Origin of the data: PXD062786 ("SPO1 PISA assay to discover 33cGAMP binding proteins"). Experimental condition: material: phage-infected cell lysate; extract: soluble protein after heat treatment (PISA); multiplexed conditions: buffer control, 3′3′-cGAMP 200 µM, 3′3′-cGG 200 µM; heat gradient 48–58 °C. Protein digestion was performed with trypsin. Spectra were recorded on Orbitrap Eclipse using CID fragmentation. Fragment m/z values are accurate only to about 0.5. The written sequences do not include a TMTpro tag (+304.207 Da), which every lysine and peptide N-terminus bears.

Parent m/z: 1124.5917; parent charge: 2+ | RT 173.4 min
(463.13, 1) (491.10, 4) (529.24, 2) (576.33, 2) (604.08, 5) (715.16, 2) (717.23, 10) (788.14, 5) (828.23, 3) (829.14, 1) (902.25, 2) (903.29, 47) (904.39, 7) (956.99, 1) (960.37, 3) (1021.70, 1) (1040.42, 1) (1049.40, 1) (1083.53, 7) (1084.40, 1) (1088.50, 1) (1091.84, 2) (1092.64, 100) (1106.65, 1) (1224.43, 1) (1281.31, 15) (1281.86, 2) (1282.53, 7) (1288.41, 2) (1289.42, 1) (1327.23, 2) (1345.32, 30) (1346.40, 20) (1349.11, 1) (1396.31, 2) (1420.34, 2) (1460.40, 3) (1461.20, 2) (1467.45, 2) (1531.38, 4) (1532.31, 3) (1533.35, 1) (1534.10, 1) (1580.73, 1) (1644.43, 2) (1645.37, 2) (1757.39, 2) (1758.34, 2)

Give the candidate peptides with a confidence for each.
GEILADGPSM(+15.99)ELGELALGR (99%)

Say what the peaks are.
{"b(6)": 903.29, "y(13)": 1345.32, "y(13)+i": 1346.40, "b(4)": 717.23, "b(6)+i": 904.39, "b(5)": 788.14, "b(3)": 604.08, "b(2)": 491.10, "y(15)": 1531.38, "y(14)": 1460.40, "y(8)": 828.23, "y(15)+i": 1532.31, "b(7)": 960.37, "b(11)": 1420.34, "y(14)+i": 1461.20, "a(3)": 576.33, "y(12)": 1288.41, "y(5)": 529.24, "y(16)": 1644.43, "y(7)": 715.16, "y(13)-H2O": 1327.23, "y(16)+i": 1645.37, "y(12)+i": 1289.42, "y(8)+i": 829.14}

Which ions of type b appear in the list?
b2, b3, b4, b5, b6, b7 and b11.